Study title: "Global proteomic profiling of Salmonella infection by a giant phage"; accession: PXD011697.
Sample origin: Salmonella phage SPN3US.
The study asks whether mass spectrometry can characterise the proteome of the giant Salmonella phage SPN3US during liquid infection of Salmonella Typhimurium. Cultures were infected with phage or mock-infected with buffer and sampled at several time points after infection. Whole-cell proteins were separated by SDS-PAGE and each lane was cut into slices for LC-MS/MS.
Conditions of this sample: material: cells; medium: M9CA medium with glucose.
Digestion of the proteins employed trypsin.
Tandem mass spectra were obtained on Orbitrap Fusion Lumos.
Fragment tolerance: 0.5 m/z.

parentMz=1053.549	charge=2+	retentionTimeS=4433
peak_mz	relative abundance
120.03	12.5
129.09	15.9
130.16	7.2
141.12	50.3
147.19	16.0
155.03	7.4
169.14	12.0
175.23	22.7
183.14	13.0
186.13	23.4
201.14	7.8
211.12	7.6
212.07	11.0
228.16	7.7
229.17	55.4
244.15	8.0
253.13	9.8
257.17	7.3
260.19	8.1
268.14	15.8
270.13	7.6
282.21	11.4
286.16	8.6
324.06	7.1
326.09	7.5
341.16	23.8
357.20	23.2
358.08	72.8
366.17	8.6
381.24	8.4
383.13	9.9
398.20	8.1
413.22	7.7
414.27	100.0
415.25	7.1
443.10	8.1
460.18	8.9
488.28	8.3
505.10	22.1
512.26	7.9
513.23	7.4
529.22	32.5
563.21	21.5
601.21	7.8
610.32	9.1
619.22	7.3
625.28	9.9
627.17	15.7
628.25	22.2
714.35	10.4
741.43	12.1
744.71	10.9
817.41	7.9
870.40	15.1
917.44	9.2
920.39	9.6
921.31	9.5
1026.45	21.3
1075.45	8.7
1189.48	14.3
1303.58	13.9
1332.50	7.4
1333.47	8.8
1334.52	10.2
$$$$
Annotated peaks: immonium F at 120.03 | y1-H2O at 129.09 | a2 at 201.14 | b2-H2O at 211.12 | b2-NH3 at 212.07 | b2 at 229.17 | y2 at 260.19 | b3-NH3 at 341.16 | y3 at 357.20 | b3 at 358.08 | y4 at 414.27 | y4 isotope at 415.25 | b4 at 505.10 | y5-NH3 at 512.26 | y5 at 529.22 | b5-NH3 at 601.21 | y6-H2O at 610.32 | y6 at 628.25 | y7 at 741.43 | y8 at 870.40 | b7 at 917.44 | y10 at 1026.45 | y11 at 1189.48 | y12 at 1303.58
Top hit: NNEFLK[+57.0215]NYGVEIVDGPLK
Confidence: probable
Molecular formula: C95H148N24O30
Calculated mass: 2105.0793 Da
Matched intensity: 54%
Bonds covered: 13 of 17
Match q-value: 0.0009
Precursor neutral mass: 2105.083 Da